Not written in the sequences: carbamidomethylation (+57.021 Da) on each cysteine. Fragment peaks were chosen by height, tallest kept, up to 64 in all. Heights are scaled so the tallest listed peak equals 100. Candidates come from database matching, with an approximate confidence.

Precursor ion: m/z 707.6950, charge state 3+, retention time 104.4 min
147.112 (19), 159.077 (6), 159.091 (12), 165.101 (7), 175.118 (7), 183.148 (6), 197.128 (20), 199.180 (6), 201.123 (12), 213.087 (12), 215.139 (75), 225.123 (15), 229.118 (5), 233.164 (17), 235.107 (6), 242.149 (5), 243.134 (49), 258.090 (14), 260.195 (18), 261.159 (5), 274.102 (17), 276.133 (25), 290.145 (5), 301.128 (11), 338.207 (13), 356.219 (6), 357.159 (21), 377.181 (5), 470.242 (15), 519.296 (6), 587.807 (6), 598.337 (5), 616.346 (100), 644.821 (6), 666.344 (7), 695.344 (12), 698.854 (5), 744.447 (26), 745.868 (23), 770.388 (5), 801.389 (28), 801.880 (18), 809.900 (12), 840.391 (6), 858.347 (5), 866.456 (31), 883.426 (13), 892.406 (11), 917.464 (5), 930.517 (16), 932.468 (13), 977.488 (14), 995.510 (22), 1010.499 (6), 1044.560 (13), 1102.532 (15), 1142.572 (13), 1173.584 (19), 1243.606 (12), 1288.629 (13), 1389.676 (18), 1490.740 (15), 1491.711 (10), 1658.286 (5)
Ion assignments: y_1 = 147.112 | y_2 = 260.195 | y_4 = 519.296 | y_5 = 616.346 | y_6 = 744.447 | y_7 = 930.517 | y_8 = 1044.560 | y_10 = 1288.629 | y_10^2+ = 644.821 | y_11 = 1389.676 | y_11^2+ = 695.344 | y_12 = 1490.740 | y_12^2+ = 745.868 | y_13^2+ = 809.900 | y_14^2+ = 883.426 | b_2 = 243.134 | b_3 = 356.219 | b_13^2+ = 801.880 | y_13-NH3^2+ = 801.389 | b_2-H2O = 225.123 | b_3-H2O = 338.207 | a_2 = 215.139 | internal LF-CO = 233.164 | internal PC = 258.090 | internal LF = 261.159 | internal FQ = 276.133 | internal NW = 301.128 | internal PCV = 357.159 | internal FQT = 377.181 | internal PCVI = 470.242 | immonium W = 159.091
Assignment: ELLFQTTDENWKPCVIK (prob. 99%)
Calculated mass: 2120.0612 Da; Share of listed intensity explained: 66%; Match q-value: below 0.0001; Species: Mytilus edulis

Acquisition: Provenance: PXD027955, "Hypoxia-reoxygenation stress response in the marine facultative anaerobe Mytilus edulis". The specimen is from Mytilus edulis. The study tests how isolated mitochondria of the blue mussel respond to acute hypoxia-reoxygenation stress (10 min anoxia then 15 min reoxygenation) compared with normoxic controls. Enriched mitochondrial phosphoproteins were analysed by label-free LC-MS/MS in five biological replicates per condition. For digestion, trypsin was used. Acquired on Q Exactive.